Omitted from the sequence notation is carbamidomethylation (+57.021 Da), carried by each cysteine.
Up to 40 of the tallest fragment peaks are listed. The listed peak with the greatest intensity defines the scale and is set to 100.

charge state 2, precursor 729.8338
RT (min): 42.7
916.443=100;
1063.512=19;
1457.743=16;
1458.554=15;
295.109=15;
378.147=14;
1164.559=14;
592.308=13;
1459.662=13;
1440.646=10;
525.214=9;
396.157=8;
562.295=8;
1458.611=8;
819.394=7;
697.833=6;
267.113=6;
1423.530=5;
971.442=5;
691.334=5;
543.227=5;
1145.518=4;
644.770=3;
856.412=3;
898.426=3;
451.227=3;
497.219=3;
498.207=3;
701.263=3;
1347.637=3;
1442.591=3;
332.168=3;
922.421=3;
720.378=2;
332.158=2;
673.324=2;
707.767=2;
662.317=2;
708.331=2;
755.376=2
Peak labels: [(562.295, "y5+"), (691.334, "y6+ +E"), (819.394, "y7+ +Q"), (916.443, "y8+ +P"), (1063.512, "y9+ +F"), (1164.559, "y10+ +T"), (295.109, "b2+ +M(+15.99)F"), (396.157, "b3+ +T"), (543.227, "b4+ +F"), (673.324, "y6-H2O+"), (898.426, "y8-H2O+"), (332.158, "b3-CH4SO+"), (378.147, "b3-H2O+"), (525.214, "b4-H2O+"), (267.113, "a2+"), (697.833, "parent-CH4SO++")]
Putative IDs:
  M(+15.99)FTFPQETNTAR	0.99
Formula: C63H95N17O21S; Calculated monoisotopic mass: 1457.6609 Da; Precursor error: -5.4 ppm; Matched intensity: 63%; Bond coverage: 6 of 11; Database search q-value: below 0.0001; Precursor neutral mass: 1457.653 Da

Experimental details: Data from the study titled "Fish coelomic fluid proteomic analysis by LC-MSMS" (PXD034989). Digestion enzyme: trypsin. The spectra were recorded on timsTOF Pro.